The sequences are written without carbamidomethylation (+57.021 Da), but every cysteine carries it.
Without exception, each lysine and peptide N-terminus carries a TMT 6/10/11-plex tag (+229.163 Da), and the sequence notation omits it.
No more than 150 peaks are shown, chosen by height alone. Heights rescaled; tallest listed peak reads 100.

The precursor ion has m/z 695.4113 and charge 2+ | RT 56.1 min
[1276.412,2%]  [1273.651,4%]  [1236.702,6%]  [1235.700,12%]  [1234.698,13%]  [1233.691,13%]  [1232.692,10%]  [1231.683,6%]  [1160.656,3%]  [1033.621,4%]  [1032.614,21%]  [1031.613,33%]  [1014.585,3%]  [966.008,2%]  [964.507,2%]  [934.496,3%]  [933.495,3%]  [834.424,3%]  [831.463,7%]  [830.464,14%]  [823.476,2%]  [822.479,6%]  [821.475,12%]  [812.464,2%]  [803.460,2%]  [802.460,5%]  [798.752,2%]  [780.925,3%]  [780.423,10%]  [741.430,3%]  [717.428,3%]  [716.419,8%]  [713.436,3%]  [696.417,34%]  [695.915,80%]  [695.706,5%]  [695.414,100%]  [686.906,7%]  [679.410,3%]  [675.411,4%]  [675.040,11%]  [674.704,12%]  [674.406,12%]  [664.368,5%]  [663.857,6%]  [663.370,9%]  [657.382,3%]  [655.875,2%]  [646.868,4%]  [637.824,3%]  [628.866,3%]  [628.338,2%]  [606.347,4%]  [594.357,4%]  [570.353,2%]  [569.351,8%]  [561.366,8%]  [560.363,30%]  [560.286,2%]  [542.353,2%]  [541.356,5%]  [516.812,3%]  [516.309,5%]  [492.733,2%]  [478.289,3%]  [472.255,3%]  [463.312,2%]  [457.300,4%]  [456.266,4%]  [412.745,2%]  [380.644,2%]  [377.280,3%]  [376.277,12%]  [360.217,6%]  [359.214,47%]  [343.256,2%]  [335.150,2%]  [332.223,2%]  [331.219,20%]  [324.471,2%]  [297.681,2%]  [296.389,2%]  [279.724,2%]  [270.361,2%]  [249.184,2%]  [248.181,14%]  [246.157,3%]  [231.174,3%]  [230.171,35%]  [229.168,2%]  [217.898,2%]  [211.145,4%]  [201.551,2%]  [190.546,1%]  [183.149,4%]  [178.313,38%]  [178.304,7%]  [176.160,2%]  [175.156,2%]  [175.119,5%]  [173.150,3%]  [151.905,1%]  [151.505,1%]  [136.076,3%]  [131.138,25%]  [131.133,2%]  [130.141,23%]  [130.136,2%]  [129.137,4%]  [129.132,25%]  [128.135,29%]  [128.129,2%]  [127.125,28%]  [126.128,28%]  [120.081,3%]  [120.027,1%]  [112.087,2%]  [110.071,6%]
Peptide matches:
1) EPIFNPSK | very strong, 99%
Chemical formula: C59[13C]8H106N12[15N]2O17
Theoretical neutral mass: 1388.8069 Da
Precursor error: +0.8 ppm
Intensity explained: 70%
Bonds covered: 7 of 7
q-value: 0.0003
Peak identities: 120.081 immonium F; 126.128 reporter; 127.125 reporter; 128.129 reporter; 128.135 reporter; 129.132 reporter; 129.137 reporter; 130.136 reporter; 130.141 reporter; 131.133 reporter; 131.138 reporter; 183.149 internal PI-CO; 211.145 internal PI; 230.171 intact tag; 231.174 intact tag iso1; 331.219 a1; 332.223 a1 iso1; 359.214 b1; 360.217 b1 iso1; 376.277 y1; 377.280 y1 iso1; 456.266 b2; 463.312 y2; 472.255 internal PIFN; 516.309 y7++; 516.812 y7++ iso1; 541.356 a3; 542.353 y3-H2O; 560.363 y3; 561.366 y3 iso1; 569.351 b3; 570.353 b3 iso1; 657.382 y4-NH3; 674.406 y4; 675.411 y4 iso1; 686.906 precursor-NH3++; 695.414 precursor++; 695.915 precursor++ iso1; 696.417 precursor++ iso2; 716.419 b4; 717.428 b4 iso1; 821.475 y5; 822.479 y5 iso1; 823.476 y5 iso2; 830.464 b5; 831.463 b5 iso1; 1014.585 y7-NH3; 1031.613 y7; 1032.614 y7 iso1; 1033.621 y7 iso2

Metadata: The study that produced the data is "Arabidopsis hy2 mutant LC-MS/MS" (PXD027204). The sample originates from Arabidopsis thaliana. Conditions of this sample: strain: Col-4; material: seedlings; genotype: wild type; medium: half-strength Murashige and Skoog, 1% sucrose, agar; fraction: 5. Proteins were cut into peptides with trypsin. Recorded with HCD fragmentation (instrument: Orbitrap Fusion Lumos).